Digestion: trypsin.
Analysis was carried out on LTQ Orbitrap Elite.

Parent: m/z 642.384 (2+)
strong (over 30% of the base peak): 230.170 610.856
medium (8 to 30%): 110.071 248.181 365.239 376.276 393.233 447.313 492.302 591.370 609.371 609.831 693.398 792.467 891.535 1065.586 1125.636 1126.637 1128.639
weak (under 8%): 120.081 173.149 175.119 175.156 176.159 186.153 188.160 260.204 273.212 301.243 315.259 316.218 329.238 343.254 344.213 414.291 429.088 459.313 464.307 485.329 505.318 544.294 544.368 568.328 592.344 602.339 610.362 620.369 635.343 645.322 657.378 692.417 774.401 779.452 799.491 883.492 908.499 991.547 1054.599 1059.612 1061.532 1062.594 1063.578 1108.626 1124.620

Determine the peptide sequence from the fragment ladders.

The precursor m/z of 642.384 at charge 2+ translates to a neutral mass of 1282.753 Da.

y series, C-terminal end first, starting from the mass of water plus a proton (19.018):
y1 376.276: +357.258 = K(+229.16)
y2 505.318: +129.042 = E
y4 693.398: +188.080 = perhaps G + M, or S + T (order unknown)
y5 792.467: +99.069 = V
y6 891.535: +99.068 = V
Whole peptide (MH+) minus the last y ion: 392.23 = Y with the terminal +229.16

b ladder, read from the N-terminal end, beginning with a proton (1.007):
b1 393.233: +392.226 = Y with the terminal +229.16
b2 492.302: +99.069 = V
b3 591.370: +99.068 = V
b4 692.417: +101.047 = T
b5 779.452: +87.035 = S
b6 908.499: +129.047 = E
Step from the last b ion to MH+ less water: 357.25 = K(+229.16)

The peptide matched here is [TMT6plex]-YVVTSEK[TMT6plex]; its mass is calculated as 1282.754 Da.

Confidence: 99%
Peak identities: 230.170 -> whole tag, 365.239 -> a1, 376.276 -> y1, 393.233 -> b1, 464.307 -> a2, 492.302 -> b2, 505.318 -> y2, 591.370 -> b3, 692.417 -> b4, 693.398 -> y4, 779.452 -> b5, 792.467 -> y5, 891.535 -> y6, 908.499 -> b6